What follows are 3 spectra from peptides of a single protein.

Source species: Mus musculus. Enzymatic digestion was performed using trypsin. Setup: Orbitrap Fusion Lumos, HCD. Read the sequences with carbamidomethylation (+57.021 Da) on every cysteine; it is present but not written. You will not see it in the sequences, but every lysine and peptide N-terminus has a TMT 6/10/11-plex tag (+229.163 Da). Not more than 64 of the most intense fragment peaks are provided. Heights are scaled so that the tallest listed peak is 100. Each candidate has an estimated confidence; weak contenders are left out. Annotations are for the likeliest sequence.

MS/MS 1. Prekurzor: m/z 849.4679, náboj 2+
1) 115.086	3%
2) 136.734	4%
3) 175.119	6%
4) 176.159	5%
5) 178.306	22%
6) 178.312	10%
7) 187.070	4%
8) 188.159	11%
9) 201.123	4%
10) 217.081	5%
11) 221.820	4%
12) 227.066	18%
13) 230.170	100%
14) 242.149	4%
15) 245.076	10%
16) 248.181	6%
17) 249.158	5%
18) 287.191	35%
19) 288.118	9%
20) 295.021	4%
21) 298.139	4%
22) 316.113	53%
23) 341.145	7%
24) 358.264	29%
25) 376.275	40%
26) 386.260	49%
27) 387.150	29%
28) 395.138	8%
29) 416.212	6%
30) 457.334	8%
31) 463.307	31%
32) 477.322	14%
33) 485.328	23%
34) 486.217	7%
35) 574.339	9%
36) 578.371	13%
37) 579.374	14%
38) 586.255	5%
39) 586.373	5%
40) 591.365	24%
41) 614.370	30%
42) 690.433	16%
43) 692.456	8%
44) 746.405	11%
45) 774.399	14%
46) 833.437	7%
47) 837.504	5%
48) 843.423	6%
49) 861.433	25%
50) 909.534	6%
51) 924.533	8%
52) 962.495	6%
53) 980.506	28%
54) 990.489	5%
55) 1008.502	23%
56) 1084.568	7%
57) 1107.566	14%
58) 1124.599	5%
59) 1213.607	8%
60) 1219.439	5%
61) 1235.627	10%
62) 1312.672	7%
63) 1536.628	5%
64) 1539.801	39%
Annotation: y1 (376.275), y2 (463.307), y3 (591.365), y4 (690.433), y5 (837.504), y6 (924.533), y7 (1084.568), y8 (1213.607), y9 (1312.672), b1 (287.191), b2 (386.260), b3 (485.328), b4 (614.370), b5 (774.399), b6 (861.433), b7 (1008.502), b8 (1107.566), b9 (1235.627), y3-NH3 (574.339), b6-H2O (843.423), b7-H2O (990.489), a2 (358.264), a3 (457.334), a4 (586.373), a5 (746.405), a6 (833.437), a7 (980.506), internal-CSF (395.138), intact tag (230.170)
Possible peptides:
#1 GVVECSFVQSK	99%

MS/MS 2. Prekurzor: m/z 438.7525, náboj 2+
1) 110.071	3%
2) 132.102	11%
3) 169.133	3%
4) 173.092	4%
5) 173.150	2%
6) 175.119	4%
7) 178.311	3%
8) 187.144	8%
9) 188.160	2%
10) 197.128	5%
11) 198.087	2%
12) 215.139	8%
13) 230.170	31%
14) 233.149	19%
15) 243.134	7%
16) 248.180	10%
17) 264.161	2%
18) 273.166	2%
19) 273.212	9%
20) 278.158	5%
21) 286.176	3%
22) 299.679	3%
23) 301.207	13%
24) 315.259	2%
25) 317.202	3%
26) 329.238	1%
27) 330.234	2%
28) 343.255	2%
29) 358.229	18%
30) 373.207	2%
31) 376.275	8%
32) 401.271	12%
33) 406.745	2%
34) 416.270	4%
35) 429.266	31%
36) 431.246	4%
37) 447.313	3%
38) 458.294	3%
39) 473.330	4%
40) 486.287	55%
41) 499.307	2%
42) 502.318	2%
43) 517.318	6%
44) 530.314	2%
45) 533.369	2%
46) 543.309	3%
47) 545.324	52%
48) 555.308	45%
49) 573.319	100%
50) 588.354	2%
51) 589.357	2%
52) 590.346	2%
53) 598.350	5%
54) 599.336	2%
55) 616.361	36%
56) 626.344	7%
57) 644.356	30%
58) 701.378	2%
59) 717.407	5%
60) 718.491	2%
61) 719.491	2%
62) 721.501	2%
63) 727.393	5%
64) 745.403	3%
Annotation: y1 (132.102), y2 (233.149), b1 (301.207), b2 (358.229), b3 (429.266), b4 (486.287), b5 (573.319), b6 (644.356), b7 (745.403), y2-H2O (215.139), y3-H2O (286.176), y4-H2O (373.207), b5-H2O (555.308), b6-H2O (626.344), b7-H2O (727.393), a1 (273.212), a2 (330.234), a3 (401.271), a4 (458.294), a5 (545.324), a6 (616.361), a7 (717.407), internal-AT (173.092), intact tag (230.170)
Possible peptides:
#1 AGAGSATL	99%

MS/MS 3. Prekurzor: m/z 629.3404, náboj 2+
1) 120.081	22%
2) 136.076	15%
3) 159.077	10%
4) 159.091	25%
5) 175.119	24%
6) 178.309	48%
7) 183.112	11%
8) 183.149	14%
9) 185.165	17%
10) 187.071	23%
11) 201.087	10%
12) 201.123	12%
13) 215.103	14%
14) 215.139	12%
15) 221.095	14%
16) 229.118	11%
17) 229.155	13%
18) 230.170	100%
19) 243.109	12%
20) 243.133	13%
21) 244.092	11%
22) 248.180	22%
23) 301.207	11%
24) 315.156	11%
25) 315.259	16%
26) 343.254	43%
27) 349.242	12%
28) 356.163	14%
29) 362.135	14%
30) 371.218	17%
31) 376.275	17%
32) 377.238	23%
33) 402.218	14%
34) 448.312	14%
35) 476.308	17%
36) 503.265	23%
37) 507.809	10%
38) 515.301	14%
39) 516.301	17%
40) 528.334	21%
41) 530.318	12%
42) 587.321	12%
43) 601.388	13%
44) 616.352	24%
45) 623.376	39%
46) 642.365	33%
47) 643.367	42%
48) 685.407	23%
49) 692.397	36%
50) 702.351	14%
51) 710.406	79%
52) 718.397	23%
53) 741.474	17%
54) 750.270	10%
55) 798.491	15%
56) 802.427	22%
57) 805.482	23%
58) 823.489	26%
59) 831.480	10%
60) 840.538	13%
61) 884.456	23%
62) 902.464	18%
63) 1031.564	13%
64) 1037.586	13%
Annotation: y2 (221.095), b1 (377.238), b2 (476.308), b3 (623.376), b4 (710.406), b5 (823.489), b7 (1037.586), b4-H2O (692.397), b5-H2O (805.482), a1 (349.242), a2 (448.312), Imm-F (120.081), intact tag (230.170)
Possible peptides:
#1 FVFSLVDAM	99%

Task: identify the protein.
Malate dehydrogenase, mitochondrial (Mdh2, P08249).

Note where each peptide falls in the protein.
AGAGSATL (242-249), FVFSLVDAM (258-266), GVVECSFVQSK (271-281).

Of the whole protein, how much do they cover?
28 of 338 residues covered (8%).